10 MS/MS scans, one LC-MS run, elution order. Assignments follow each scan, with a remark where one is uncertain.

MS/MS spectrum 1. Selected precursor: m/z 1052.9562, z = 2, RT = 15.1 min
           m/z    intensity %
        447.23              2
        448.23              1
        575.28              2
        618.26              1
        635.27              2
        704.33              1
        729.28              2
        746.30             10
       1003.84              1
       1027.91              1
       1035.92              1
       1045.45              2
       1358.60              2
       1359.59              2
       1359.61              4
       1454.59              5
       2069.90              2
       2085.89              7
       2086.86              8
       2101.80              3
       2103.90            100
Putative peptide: NNTSNSQPQNNSNQ(deam)QQSGR picked at isotope +1
Estimated confidence: 0.45
Other possibilities: NNTSNSQPQNN(deam)SNQQQSGR picked at isotope +1 [0.10]; NNTSNSQPQ(deam)NNSNQ(deam)QQSGR [0.05]; NNTSNSQPQNNSN(deam)Q(deam)QQSGR [0.05]
Ions assigned, taking the likeliest candidate: y4 = 447.23, y5 = 575.28, y6 = 704.33, y12 = 1358.60, b6 = 618.26, b7 = 746.30, b7-NH3 = 729.28, y12 M+1 = 1359.61

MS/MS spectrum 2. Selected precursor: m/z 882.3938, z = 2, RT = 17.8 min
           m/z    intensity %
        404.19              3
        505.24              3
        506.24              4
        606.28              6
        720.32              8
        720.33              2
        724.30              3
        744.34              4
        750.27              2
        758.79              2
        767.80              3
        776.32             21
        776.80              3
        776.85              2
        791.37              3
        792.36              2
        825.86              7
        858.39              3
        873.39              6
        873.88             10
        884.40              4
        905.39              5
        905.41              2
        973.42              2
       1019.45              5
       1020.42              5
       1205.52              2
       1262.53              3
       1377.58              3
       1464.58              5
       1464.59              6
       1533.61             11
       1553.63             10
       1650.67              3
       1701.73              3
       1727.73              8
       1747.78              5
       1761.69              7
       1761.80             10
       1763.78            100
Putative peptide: IVSSN(deam)GGQ(deam)NNANTTNDR
Estimated confidence: 0.60
Other possibilities: IVSSN(deam)GGQN(deam)NANTTNDR [0.25]; IVSSN(deam)GGQNN(deam)ANTTNDR [0.10]
Ions assigned, taking the likeliest candidate: y3 = 404.19, y4 = 505.24, y5 = 606.28, y6 = 720.33, y7 = 791.37, y8 = 905.41, y9 = 1019.45, y11 = 1205.52, y12 = 1262.53, y13 = 1377.58, y14 = 1464.59, y15^2 = 776.32, y16 = 1650.67, y16^2 = 825.86, b10 = 973.42, y14-NH3^2 = 724.30, y15-H2O = 1533.61, y15-NH3^2 = 767.80, precursor-H2O^2 = 873.39, precursor-NH3^2 = 873.88, precursor = 1763.78

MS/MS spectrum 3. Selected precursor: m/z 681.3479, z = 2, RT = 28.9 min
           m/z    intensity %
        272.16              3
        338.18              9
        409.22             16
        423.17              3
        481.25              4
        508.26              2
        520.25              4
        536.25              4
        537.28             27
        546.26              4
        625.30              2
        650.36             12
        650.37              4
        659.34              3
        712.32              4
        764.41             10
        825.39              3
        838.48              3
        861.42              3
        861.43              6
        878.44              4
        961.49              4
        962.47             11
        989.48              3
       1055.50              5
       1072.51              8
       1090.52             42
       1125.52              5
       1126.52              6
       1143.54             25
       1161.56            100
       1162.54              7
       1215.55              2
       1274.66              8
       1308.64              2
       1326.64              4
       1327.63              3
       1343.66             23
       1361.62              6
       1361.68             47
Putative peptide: SLAQ(-nh3)TNNIQAYR
Estimated confidence: 0.70
Ions assigned: y2 = 338.18, y3 = 409.22, y4 = 537.28, y5 = 650.36, y6 = 764.41, y7 = 878.44, y9 = 1090.52, y10 = 1161.56, y11 = 1274.66, b3 = 272.16, b7 = 712.32, y4-NH3 = 520.25, y7-NH3 = 861.42, y8-H2O = 961.49, y8-NH3 = 962.47, y8-H2O^2 = 481.25, y9-H2O = 1072.51, y10-H2O = 1143.54, precursor = 1361.68

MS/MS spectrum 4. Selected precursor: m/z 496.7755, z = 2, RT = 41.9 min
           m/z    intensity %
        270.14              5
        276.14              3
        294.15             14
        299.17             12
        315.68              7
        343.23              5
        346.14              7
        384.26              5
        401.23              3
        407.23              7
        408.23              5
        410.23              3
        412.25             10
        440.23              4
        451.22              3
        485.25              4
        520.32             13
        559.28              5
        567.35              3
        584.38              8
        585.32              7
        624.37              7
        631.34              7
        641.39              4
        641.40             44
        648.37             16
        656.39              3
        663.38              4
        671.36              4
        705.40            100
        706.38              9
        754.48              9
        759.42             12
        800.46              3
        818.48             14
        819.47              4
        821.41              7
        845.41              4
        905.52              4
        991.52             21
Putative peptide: SSIGQLIM(ox)K
Estimated confidence: 0.99
Calculated monoisotopic mass: 991.5372 Da
Bonds covered: 7 of 8
Peptide ends: one end was not made by the enzyme
Ions assigned: y2 = 294.15, y3 = 407.23, y4 = 520.32, y5 = 648.37, y6 = 705.40, y7 = 818.48, y8 = 905.52, y2-H2O = 276.14, y3-CH4SO = 343.23, y5-CH4SO = 584.38, y5-NH3 = 631.34, y6-CH4SO = 641.40, y7-CH4SO = 754.48, y7-NH3^2 = 401.23, b3-H2O = 270.14, internal IGQL = 412.25

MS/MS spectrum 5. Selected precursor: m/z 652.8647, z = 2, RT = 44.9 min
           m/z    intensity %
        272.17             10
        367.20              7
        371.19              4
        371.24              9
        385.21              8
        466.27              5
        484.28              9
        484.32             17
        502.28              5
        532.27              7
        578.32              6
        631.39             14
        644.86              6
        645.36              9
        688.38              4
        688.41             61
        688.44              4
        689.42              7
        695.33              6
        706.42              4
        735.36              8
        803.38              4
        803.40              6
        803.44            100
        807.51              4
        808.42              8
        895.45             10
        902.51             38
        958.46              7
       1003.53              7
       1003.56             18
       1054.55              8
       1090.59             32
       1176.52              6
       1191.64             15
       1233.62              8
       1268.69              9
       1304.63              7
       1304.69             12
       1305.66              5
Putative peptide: LTSTVDGFLVPR
Estimated confidence: 0.99
Calculated monoisotopic mass: 1303.7136 Da
Bonds covered: 10 of 11
Taxon: Chryseobacterium nematophagum
Peptide ends: one end was not made by the enzyme
Ions assigned: y2 = 272.17, y3 = 371.24, y4 = 484.32, y5 = 631.39, y6 = 688.41, y7 = 803.44, y8 = 902.51, y9 = 1003.56, y10 = 1090.59, y11 = 1191.64, b5 = 502.28, b4-H2O = 385.21, b5-H2O = 484.28, b8-H2O = 803.38

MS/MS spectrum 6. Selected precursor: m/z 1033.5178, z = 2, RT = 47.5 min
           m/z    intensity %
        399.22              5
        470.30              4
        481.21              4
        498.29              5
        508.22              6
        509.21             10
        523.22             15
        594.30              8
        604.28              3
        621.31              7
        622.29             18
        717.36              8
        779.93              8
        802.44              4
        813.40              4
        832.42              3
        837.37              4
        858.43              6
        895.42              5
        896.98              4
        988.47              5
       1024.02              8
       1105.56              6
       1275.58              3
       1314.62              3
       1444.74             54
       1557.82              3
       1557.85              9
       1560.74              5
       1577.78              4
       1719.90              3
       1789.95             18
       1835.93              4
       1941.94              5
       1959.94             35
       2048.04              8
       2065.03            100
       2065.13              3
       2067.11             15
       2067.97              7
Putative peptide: MVN(deam)YIPIEGM(ox)VSQNVLNK
Estimated confidence: 0.85
Calculated monoisotopic mass: 2065.0224 Da
Bonds covered: 6 of 17
Ions assigned: y7 = 802.44, y10 = 1105.56, y13 = 1444.74, y14 = 1557.82, y16 = 1835.93, b4 = 509.21, b5 = 622.29, b7 = 832.42, b5-H2O = 604.28, a4 = 481.21, a5 = 594.30

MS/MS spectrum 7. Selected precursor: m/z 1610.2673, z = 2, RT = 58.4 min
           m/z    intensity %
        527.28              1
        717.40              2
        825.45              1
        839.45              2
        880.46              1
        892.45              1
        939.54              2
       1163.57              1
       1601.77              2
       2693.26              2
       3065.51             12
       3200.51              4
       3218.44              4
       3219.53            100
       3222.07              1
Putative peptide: VQNALGEIINGYYDSGTNFPAN(deam)YSVDIQR
Estimated confidence: 0.30
Other possibilities: VQNALGEIINGYYDSGTNFPANYSVDIQR picked at isotope +1 [0.10]; VQ(deam)NALGEIINGYYDSGTNFPANYSVDIQR [0.05]; VQN(deam)ALGEIINGYYDSGTNFPANYSVDIQR [0.05]
Ions assigned, taking the likeliest candidate: y6 = 717.40, y7 = 880.46, y10 = 1163.57, b8 = 825.45, precursor-NH3^2 = 1601.77, precursor = 3219.53

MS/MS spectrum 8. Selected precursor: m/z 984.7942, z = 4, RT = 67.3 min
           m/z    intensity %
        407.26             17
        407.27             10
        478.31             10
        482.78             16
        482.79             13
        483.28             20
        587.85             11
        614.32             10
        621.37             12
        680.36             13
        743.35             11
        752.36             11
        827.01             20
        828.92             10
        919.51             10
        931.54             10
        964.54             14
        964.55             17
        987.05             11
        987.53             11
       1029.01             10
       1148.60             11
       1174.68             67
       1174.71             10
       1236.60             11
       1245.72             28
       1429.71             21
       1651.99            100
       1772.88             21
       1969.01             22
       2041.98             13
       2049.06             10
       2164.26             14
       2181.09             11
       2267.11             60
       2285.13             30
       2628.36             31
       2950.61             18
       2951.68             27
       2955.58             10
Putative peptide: QVQ(deam)INLIDKTC(cam)DIETPITNSPPVIAPLPVFYTIPK
Estimated confidence: 0.25
Other possibilities: QVQIN(deam)LIDKTC(cam)DIETPITNSPPVIAPLPVFYTIPK [0.25]; Q(deam)VQINLIDKTC(cam)DIETPITNSPPVIAPLPVFYTIPK [0.10]
Ions assigned, taking the likeliest candidate: y5 = 621.37, y8 = 964.55, y8^2 = 482.78, y10 = 1174.68, y10^2 = 587.85, y11 = 1245.72, y15 = 1651.99, y20 = 2164.26, b12 = 1429.71, b15 = 1772.88, b20 = 2285.13, b6-NH3 = 680.36, b19-NH3 = 2181.09, b20-H2O = 2267.11, b27-NH3 = 2955.58, internal PPVI = 407.27, internal PPVIA = 478.31

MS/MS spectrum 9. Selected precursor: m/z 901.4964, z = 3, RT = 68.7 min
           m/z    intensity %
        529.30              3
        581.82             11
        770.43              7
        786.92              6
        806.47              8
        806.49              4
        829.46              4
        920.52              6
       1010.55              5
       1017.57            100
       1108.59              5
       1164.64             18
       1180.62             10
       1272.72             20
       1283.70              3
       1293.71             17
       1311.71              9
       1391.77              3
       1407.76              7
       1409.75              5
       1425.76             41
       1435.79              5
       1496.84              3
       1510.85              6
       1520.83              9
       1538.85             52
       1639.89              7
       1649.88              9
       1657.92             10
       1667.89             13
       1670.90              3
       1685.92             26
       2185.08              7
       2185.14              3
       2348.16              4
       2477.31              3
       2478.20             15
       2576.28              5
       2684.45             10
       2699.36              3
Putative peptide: LINDTKDPITSINLFPNPVIDILH
Estimated confidence: 0.90
Calculated monoisotopic mass: 2701.4691 Da
Bonds covered: 7 of 23
Peptide ends: one end was not made by the enzyme
Ions assigned: y7 = 806.47, y8 = 920.52, y9 = 1017.57, y10 = 1164.64, y12 = 1391.77, b9 = 1010.55, b12 = 1311.71, b13 = 1425.76, b14 = 1538.85, b15 = 1685.92, b11-H2O = 1180.62, b12-H2O = 1293.71, b13-H2O = 1407.76, b14-H2O = 1520.83, b15-H2O = 1667.89, a14 = 1510.85, a15 = 1657.92

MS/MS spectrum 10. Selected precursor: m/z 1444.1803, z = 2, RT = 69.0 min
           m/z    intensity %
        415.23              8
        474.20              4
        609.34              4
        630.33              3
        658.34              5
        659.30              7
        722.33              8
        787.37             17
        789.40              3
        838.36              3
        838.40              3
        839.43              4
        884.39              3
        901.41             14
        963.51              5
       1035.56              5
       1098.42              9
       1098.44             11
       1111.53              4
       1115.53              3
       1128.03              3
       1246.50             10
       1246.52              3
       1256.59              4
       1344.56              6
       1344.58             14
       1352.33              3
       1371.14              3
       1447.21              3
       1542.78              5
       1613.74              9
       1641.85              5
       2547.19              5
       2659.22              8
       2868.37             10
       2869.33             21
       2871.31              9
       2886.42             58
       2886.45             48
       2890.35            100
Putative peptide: VQ(deam)MDAIQNPLYGLVVFC(cam)TDC(cam)FGPNK
Estimated confidence: 0.60
Other possibilities: VQMDAIQ(deam)NPLYGLVVFC(cam)TDC(cam)FGPNK [0.20]
Ions assigned, taking the likeliest candidate: y4 = 415.23, y6 = 722.33, y9 = 1098.44, y11 = 1344.58, y14 = 1613.74, y23 = 2659.22, b6 = 659.30, b7 = 787.37, b8 = 901.41, b10 = 1111.53, b8-NH3 = 884.39, b11-H2O = 1256.59

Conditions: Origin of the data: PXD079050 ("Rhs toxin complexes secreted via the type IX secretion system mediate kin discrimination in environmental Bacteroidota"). Material from Chryseobacterium nematophagum was analysed. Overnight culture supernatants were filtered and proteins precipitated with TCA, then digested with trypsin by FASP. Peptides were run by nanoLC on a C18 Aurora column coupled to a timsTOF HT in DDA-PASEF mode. Digestion: trypsin. Spectra were acquired on timsTOF HT.